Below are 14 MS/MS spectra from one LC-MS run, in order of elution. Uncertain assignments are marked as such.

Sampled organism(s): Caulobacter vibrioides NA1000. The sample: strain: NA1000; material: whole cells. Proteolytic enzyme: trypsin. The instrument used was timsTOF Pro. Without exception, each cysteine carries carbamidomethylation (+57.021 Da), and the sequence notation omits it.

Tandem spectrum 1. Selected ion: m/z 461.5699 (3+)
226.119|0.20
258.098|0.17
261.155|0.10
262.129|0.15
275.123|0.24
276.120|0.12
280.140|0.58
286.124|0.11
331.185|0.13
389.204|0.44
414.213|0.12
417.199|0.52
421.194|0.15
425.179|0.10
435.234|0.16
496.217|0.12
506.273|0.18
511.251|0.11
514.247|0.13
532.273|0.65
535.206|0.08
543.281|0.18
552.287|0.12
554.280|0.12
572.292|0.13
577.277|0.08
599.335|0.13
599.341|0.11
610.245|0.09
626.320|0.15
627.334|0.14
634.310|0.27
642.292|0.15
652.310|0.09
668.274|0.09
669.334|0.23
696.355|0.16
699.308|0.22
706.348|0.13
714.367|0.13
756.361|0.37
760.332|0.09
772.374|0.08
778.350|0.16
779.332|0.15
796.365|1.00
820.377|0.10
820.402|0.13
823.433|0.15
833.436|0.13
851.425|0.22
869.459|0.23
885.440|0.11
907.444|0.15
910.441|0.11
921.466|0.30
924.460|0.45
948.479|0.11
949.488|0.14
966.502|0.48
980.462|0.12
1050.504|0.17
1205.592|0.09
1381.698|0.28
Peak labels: y2 (261.155) | b3-H2O (262.129) | b3 (280.140) | a4 (389.204) | y11+++ (414.213) | b4 (417.199) | int(SHAE) (425.179) | y8++ (435.234) | int(PISHA) (506.273) | b5 (514.247) | y5 (532.273) | y10-H2O++ (543.281) | y10++ (552.287) | a6 (599.341) | b6 (627.334) | y6-NH3 (652.310) | y6 (669.334) | b7-H2O (696.355) | b7 (714.367) | y7 (756.361) | a8 (823.433) | b8 (851.425) | y8 (869.459) | y9-H2O (948.479) | y9 (966.502)
Peptide call: AAHHPISHAEANK [99%]

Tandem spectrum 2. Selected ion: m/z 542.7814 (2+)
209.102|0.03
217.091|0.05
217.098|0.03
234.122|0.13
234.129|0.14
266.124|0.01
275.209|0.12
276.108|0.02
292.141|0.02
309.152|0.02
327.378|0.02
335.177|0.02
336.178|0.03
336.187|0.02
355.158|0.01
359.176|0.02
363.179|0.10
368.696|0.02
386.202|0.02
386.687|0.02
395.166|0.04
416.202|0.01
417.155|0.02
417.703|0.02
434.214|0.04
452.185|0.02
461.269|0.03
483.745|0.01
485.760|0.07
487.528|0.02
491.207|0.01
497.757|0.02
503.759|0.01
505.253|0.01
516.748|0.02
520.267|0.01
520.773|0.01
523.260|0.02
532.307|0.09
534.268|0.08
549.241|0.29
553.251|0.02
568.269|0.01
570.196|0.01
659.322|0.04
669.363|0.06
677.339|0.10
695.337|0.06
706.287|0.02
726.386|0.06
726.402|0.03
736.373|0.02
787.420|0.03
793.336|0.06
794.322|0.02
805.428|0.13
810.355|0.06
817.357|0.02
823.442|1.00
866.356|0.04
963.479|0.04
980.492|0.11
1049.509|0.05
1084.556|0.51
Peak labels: int(HA) (209.102) | a2 (234.122) | int(GHA) (266.124) | y2 (275.209) | int(PGH) (292.141) | b3 (359.176) | int(PGHA) (363.179) | int(AADK) (386.202) | int(HAAD) (395.166) | int(PGHAA) (434.214) | y4 (461.269) | y9++ (485.760) | y5 (532.307) | parent-NH3++ (534.268) | int(PGHAAD) (549.241) | b5 (553.251) | y6 (669.363) | b7 (695.337) | y7 (726.386) | b8-NH3 (793.336) | y8-H2O (805.428) | b8 (810.355) | y8 (823.442) | parent (1084.556)
Peptide call: NFPGHAADKK [99%]

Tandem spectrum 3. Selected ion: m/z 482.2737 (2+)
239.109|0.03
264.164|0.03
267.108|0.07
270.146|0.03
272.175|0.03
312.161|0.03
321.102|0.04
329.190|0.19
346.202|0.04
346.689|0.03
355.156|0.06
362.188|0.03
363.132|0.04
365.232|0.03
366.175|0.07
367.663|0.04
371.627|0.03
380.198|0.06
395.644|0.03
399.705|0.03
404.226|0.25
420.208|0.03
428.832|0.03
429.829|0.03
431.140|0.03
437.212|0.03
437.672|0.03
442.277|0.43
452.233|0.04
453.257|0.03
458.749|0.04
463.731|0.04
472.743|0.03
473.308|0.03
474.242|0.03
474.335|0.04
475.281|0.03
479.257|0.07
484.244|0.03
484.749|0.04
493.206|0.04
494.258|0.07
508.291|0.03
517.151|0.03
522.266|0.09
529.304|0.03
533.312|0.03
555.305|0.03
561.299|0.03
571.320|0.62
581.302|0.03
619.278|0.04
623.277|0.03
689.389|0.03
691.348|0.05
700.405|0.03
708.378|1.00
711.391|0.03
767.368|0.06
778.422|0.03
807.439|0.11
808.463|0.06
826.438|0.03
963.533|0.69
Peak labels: int(HE) (267.108) | y2 (272.175) | y3-NH3 (312.161) | y3 (329.190) | b7++ (346.689) | int(VHE) (366.175) | y7++ (404.226) | int(HEIG) (437.212) | y4 (442.277) | int(VHEI) (479.257) | b5 (522.266) | y5 (571.320) | y6-NH3 (691.348) | y6 (708.378) | y7 (807.439) | parent (963.533)
Peptide call: GVVHEIGPR [99%]

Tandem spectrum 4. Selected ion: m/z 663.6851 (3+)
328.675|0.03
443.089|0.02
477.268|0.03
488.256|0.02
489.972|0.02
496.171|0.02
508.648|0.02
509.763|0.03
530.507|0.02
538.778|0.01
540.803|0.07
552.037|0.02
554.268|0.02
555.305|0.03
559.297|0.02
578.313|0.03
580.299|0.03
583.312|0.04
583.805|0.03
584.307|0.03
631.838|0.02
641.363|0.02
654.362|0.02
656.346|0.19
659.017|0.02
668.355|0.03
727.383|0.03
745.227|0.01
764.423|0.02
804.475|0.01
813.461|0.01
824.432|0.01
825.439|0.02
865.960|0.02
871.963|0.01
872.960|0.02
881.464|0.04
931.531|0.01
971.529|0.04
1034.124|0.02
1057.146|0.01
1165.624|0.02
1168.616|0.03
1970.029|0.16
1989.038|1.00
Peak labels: y8++ (328.675) | b10-H2O++ (477.268) | y6 (488.256) | y12++ (509.763) | y7 (559.297) | b12++ (583.312) | b13++ (631.838) | y8 (656.346) | y9 (727.383) | y17-NH3++ (764.423) | b8 (813.461) | y10 (824.432) | y11 (881.464) | b10 (971.529) | b12 (1165.624) | parent (1989.038)
Peptide call: TSAGQLRVTGHGPAPAGGGAAR [90%]

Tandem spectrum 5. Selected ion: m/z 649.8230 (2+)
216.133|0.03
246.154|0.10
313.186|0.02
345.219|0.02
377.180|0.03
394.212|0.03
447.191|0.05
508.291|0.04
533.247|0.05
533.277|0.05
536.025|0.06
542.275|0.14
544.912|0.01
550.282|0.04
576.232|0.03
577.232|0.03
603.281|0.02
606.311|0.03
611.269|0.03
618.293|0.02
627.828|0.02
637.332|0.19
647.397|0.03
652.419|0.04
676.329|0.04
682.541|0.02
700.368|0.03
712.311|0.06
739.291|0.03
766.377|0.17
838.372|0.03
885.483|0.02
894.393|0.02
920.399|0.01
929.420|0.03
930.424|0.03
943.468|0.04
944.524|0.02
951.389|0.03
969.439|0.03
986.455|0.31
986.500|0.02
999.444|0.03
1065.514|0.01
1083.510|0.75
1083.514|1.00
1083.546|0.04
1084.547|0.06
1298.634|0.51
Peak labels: b2 (216.133) | y2 (246.154) | b3 (313.186) | y3 (345.219) | y4 (508.291) | y9-H2O++ (533.247) | b5 (533.277) | int(PGYEE) (576.232) | y10++ (606.311) | y5 (637.332) | int(PGYEEY) (739.291) | y6 (766.377) | y7 (929.420) | y7 13C (930.424) | y8-NH3 (969.439) | y8 (986.455) | y9-H2O (1065.514) | y9 (1083.510) | parent (1298.634)
Peptide call: SKPGYEEYVAR [99%]

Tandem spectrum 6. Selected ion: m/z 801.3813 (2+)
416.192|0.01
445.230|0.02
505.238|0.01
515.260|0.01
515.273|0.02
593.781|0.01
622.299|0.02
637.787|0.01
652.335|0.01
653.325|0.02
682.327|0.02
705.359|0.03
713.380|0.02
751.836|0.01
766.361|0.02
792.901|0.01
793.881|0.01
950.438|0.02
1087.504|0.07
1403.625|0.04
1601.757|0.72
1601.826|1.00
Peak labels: b4 (416.192) | b5 (515.260) | y11++ (593.781) | y12++ (622.299) | b6 (652.335) | y7 (705.359) | y14++ (751.836) | b7 (766.361) | y9 (950.438) | y10 (1087.504) | y13 (1403.625) | parent (1601.757)
Peptide call: VVCGVHNMSSVEAGR [90%]

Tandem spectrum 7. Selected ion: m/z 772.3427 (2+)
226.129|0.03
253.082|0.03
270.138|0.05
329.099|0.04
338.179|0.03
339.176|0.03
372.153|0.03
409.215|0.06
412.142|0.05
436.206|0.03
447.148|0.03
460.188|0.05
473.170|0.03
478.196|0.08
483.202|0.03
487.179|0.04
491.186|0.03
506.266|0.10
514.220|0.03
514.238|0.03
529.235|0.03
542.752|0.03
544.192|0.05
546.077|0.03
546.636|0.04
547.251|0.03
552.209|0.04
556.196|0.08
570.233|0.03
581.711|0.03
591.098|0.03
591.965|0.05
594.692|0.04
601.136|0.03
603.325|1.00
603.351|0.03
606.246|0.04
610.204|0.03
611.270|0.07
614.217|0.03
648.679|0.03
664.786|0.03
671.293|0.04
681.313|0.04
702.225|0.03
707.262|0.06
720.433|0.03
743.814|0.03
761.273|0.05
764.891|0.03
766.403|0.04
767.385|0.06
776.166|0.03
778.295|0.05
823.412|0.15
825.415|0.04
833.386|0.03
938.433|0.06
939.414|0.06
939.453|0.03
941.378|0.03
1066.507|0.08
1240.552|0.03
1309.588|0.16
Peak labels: y4-NH3 (491.186) | y5 (671.293) | b10 (1240.552) | y10 (1309.588)
Peptide call: HPFVFMNYM[Oxidation]GER [50%] / HPFVFM[Oxidation]NYMGER [35%]

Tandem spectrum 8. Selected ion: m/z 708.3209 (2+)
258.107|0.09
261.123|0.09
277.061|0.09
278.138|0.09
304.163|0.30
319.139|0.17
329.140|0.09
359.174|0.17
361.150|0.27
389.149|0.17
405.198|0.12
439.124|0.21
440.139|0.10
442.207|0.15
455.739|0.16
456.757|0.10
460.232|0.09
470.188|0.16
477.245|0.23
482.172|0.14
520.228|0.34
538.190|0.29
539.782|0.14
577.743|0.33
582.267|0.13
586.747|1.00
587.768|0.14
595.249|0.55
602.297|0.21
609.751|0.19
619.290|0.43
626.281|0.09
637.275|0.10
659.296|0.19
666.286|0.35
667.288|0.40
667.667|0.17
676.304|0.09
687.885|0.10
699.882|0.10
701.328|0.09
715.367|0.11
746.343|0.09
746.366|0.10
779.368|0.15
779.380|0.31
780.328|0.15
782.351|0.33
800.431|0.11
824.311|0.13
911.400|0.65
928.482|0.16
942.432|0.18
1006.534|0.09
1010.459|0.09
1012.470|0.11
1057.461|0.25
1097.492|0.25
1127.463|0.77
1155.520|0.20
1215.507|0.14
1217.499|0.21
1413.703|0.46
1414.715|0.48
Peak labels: b3 (359.174) | y5 (595.249) | y6 (666.286) | y7-CH4SO (715.367) | y7 (779.368) | y8 (942.432) | y9 (1057.461) | y10 (1217.499)
Peptide call: VVCDYIAGM[Oxidation]TDR [99%]

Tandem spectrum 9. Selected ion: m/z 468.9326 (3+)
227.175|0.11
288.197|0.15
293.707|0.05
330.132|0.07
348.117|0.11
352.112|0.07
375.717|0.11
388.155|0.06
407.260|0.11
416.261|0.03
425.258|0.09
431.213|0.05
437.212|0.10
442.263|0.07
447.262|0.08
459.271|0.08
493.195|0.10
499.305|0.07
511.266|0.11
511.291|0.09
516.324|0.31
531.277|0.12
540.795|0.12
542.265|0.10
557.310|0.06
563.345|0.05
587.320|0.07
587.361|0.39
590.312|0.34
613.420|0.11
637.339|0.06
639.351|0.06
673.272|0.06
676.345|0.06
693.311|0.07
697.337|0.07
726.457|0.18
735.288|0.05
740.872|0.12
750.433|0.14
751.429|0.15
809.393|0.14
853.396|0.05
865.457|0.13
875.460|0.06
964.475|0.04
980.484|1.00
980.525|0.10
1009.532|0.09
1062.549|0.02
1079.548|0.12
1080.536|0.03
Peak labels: b2 (227.175) | int(VDD) (330.132) | y6++ (375.717) | int(VDDY) (493.195) | y4-NH3 (499.305) | y4 (516.324) | y9-H2O++ (531.277) | y5 (587.361) | y11-H2O++ (637.339) | y6 (750.433) | y7 (865.457) | y8 (980.484) | y9 (1079.548)
Peptide call: LLVVDDYAVNRK [99%]

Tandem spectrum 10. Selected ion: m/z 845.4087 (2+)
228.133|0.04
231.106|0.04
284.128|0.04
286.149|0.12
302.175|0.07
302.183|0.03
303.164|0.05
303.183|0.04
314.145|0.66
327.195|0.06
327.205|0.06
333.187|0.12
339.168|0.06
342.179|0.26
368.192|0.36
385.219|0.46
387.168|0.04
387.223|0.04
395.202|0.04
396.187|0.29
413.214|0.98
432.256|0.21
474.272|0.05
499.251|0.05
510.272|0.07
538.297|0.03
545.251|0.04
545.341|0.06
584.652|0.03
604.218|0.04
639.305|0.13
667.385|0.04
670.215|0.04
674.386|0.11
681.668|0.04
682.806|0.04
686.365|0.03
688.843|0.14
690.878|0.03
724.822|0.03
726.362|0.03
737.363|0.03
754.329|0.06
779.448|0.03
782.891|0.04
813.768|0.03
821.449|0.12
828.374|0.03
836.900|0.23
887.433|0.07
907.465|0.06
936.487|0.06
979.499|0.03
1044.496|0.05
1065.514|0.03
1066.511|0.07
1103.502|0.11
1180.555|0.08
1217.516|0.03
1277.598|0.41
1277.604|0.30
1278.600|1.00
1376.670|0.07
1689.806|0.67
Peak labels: int(QV) (228.133) | a4 (286.149) | b4 (314.145) | y3 (333.187) | int(GGQV) (342.179) | a5 (385.219) | b5-H2O (395.202) | b5-NH3 (396.187) | b5 (413.214) | y4 (432.256) | b6 (510.272) | y5 (545.341) | y11++ (639.305) | y6 (674.386) | y12++ (688.843) | b8 (754.329) | y7 (821.449) | parent-NH3++ (836.900) | y8 (936.487) | y9 (1065.514) | y10 (1180.555) | y11 (1277.598) | y12 (1376.670) | parent (1689.806)
Peptide call: AGGQVPDEDFEIVASR [99%]

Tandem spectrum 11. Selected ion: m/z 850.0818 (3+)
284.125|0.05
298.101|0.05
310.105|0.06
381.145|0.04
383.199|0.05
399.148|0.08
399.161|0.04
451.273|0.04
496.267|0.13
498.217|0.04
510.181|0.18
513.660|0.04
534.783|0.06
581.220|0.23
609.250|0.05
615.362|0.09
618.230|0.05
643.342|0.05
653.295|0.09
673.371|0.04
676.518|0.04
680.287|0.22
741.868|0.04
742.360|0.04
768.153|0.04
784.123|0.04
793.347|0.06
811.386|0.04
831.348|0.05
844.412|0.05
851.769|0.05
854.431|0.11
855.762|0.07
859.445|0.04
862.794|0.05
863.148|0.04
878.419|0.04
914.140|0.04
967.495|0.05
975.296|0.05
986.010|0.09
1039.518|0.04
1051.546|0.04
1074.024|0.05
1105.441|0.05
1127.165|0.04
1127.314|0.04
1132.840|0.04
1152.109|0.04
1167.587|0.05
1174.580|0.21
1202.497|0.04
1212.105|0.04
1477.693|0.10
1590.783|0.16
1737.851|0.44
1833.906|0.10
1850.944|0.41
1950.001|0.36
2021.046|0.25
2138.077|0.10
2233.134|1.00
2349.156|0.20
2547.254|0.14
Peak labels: int(ADP) (284.125) | b3-H2O (298.101) | b5-H2O (510.181) | y9-NH3++ (534.783) | b6-H2O (581.220) | y5 (615.362) | int(PDAVLF) (643.342) | b7-H2O (680.287) | b8 (811.386) | parent-NH3+++ (844.412) | b11-H2O (1167.587) | y20++ (1174.580) | y12 (1477.693) | y13 (1590.783) | y14 (1737.851) | y15-NH3 (1833.906) | y15 (1850.944) | y16 (1950.001) | y17 (2021.046) | y19 (2233.134)
Peptide call: EADPDAVLFINDYNLENNPTKR [90%]

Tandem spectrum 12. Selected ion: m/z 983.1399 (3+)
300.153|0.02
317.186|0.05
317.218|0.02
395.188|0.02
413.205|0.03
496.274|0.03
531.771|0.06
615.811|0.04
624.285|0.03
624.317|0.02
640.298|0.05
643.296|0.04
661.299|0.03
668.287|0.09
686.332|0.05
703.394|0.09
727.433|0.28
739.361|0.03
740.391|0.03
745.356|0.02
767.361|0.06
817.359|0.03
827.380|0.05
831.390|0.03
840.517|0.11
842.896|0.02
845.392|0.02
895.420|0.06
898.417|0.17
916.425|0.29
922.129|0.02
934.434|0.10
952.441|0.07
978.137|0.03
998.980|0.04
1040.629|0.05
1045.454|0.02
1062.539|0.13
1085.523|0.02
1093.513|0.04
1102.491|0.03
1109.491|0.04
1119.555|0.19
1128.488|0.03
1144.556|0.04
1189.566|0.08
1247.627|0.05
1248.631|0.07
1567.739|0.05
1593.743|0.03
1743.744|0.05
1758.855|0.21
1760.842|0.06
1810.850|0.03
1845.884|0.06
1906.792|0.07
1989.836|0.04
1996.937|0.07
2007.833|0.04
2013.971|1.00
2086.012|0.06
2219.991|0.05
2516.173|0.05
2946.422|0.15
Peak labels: b4-H2O (413.205) | y10++ (531.771) | y12-NH3++ (615.811) | y12++ (624.317) | int(PEADVQ) (640.298) | b6-H2O (643.296) | b6 (661.299) | y7 (703.394) | y16++ (831.390) | b8-H2O (845.392) | b9-H2O (916.425) | b9 (934.434) | y20-NH3++ (998.980) | y10 (1062.539) | y22++ (1093.513) | y11 (1119.555) | b12 (1189.566) | y12 (1247.627) | y12 13C (1248.631) | y17 (1758.855) | b18-H2O (1810.850) | y18 (1845.884) | y20-NH3 (1996.937) | y20 (2013.971)
Peptide call: TETVTETTAPASPEADVQGPDFAAMLAAR [90%]
Apparently also in the isolation window: GQPIYHYMGCSTFSNYTVLPEIAVAK, charge 3, m/z 982.81; its peaks: y3 (317.218) | y7 (727.433) | y8 (840.517) | y10 (1040.629) | b16 (1906.792) | b17 (2007.833) | b19 (2219.991)

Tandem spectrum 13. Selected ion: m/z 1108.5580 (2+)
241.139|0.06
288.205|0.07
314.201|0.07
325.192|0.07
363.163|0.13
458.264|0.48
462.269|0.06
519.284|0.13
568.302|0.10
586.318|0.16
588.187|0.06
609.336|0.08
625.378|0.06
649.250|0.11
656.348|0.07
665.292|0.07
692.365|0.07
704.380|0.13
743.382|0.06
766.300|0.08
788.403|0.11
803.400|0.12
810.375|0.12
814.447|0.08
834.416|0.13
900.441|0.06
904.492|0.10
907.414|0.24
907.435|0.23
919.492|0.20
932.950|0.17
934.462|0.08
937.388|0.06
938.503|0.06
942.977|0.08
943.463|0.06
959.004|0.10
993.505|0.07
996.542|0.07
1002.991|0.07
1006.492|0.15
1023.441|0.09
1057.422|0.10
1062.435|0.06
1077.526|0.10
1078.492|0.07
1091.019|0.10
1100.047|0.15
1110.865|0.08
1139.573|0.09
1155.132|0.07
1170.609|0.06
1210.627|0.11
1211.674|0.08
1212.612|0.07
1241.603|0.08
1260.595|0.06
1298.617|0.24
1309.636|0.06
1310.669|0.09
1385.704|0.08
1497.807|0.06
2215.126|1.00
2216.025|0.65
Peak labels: b3 (363.163) | b8-H2O (788.403) | y7 (810.375) | y8 (907.435) | b9 (919.492) | y9 (1006.492) | y10 (1077.526) | parent-NH3++ (1100.047) | b11 (1139.573) | b12 (1210.627)
Peptide call: QYAALTSALGYAVPSTNAFDR [90%]

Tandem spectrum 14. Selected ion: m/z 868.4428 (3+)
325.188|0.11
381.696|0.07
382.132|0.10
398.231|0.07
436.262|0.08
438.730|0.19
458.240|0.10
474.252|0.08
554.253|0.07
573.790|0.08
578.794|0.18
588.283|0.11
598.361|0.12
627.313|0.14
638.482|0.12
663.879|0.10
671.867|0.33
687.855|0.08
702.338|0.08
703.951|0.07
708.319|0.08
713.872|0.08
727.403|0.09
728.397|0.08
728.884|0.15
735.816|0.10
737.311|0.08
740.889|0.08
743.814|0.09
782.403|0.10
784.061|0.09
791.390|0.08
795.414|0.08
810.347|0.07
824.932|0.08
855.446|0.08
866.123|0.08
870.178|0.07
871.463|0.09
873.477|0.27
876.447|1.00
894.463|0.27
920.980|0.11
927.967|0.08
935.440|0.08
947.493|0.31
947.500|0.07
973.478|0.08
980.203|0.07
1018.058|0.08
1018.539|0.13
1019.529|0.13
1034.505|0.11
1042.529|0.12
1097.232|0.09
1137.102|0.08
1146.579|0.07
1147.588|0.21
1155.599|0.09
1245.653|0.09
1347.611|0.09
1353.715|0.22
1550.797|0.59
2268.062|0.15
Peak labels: int(PVQ) (325.188) | y6-NH3++ (381.696) | y7++ (438.730) | int(FNPV) (458.240) | y8++ (474.252) | y10++ (573.790) | y12++ (671.867) | y13++ (728.884) | y7 (876.447) | y8 (947.493) | y9 (1018.539) | y10 (1146.579) | y11 (1245.653)
Peptide call: [Acetyl]-M[Oxidation]NQEVLNIFNPVQAAPTFDQIR [90%]